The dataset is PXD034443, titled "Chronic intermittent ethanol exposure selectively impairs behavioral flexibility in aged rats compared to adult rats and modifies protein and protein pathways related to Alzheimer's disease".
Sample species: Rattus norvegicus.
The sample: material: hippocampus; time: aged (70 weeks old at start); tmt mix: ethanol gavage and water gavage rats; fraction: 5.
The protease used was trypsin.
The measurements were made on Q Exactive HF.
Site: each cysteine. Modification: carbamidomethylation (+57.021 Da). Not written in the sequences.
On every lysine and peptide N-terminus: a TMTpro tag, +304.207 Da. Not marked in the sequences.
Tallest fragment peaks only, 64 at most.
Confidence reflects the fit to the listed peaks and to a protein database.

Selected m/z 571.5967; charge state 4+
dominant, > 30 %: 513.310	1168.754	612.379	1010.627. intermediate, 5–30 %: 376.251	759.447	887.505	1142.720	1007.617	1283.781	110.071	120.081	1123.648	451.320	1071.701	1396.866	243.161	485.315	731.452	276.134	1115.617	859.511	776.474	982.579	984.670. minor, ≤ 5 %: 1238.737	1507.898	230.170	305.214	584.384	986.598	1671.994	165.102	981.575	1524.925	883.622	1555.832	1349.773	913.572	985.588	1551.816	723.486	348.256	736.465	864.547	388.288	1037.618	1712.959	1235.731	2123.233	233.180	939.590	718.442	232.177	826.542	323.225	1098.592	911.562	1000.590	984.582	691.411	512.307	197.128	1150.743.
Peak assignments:
  451.320 y1
  883.622 y2
  984.670 y3
  1071.701 y4
  1168.754 y5
  1283.781 y6
  1396.866 y7
  1524.925 y8
  1671.994 y9
  376.251 b1
  513.310 b2
  612.379 b3
  759.447 b4
  887.505 b5
  1000.590 b6
  1115.617 b7
  1150.743 y5-H2O
  1507.898 y8-NH3
  982.579 b6-H2O
  1098.592 b7-NH3
  348.256 a1
  485.315 a2
  584.384 a3
  731.452 a4
  859.511 a5
  276.134 int FQ
  718.442 int PSTK
  110.071 H immonium
  120.081 F immonium
  305.214 cleaved tag
Suggested sequence: AHVFQIDPSTKK 99%
Mods: only the fixed ones
Molecular formula: C86[13C]21H174N20[15N]6O27
Precursor error: +0.4 ppm
From protein: Homer protein homolog 2 (Homer2, O88801)
Protein positions: 11-22
Residues whose order the peaks leave open: none